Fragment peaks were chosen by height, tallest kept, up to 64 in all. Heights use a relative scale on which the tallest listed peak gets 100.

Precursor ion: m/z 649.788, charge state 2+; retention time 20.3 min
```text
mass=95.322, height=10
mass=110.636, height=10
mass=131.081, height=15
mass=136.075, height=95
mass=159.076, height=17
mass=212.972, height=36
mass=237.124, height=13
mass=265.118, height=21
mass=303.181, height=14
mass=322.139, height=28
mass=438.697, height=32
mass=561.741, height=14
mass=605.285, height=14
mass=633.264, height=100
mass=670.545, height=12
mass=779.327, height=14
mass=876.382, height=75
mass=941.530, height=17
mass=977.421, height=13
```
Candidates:
1. SAYTPC[+71.0371]DTQNK | 0.99
Chemical formula: C53H83N15O21S | Theoretical neutral mass: 1297.5609 Da | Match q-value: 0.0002 | Order taken from the database: S1-A2, D7-K11
Interpreted peaks:
```text
mass=95.322, height=10 "unassigned"
mass=110.636, height=10 "unassigned"
mass=131.081, height=15 "a2"
mass=136.075, height=95 "imm. Y"
mass=159.076, height=17 "b2"
mass=212.972, height=36 "unassigned"
mass=237.124, height=13 "int. YT-CO"
mass=265.118, height=21 "int. YT"
mass=303.181, height=14 "unassigned"
mass=322.139, height=28 "b3"
mass=438.697, height=32 "y7²⁺"
mass=561.741, height=14 "y9-H2O²⁺"
mass=605.285, height=14 "y5"
mass=633.264, height=100 "unassigned"
mass=670.545, height=12 "unassigned"
mass=779.327, height=14 "y6"
mass=876.382, height=75 "y7"
mass=941.530, height=17 "unassigned"
mass=977.421, height=13 "y8"
```

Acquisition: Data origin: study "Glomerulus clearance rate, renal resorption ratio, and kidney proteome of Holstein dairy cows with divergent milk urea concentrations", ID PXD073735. The material is from Bos taurus. Proteolysis was carried out with trypsin. Instrument of acquisition: Q Exactive HF.